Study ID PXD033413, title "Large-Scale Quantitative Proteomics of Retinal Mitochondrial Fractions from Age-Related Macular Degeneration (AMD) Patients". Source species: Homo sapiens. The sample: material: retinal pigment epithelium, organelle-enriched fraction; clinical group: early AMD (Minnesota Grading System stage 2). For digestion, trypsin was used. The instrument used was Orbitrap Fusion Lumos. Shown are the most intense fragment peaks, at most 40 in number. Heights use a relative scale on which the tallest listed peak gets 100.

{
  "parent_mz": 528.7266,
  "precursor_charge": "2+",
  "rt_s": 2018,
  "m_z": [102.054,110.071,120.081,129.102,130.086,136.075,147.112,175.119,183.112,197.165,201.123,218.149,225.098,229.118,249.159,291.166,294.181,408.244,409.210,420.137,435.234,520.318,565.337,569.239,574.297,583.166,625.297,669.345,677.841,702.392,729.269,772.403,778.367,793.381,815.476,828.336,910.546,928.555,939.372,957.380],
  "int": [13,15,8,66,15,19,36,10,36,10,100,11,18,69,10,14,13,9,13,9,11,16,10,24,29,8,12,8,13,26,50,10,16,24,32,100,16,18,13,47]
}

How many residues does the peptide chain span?
Its length is 8 residues.

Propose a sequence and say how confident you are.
{"VEVC[+57.0215]C[+57.0215]FDK": 0.99}

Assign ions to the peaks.
y(1) at 147.112; y(3) at 409.210; y(4) at 569.239; y(5) at 729.269; y(6) at 828.336; y(7) at 957.380; b(2) at 229.118; y(1)-H2O at 129.102; y(1)-NH3 at 130.086; y(7)-H2O at 939.372; a(2) at 201.123; internal-VC[+57.0215]C[+57.0215] at 420.137; internal-C[+57.0215]C[+57.0215]FD at 583.166; imm(E) at 102.054; imm(F) at 120.081
Probable second peptide in the scan: KLLHSFLAK, 2+, precursor 528.83. Ions: y(2) at 218.149; y(5) at 565.337; y(6) at 702.392; y(7) at 815.476; b(8) at 910.546; y(8) at 928.555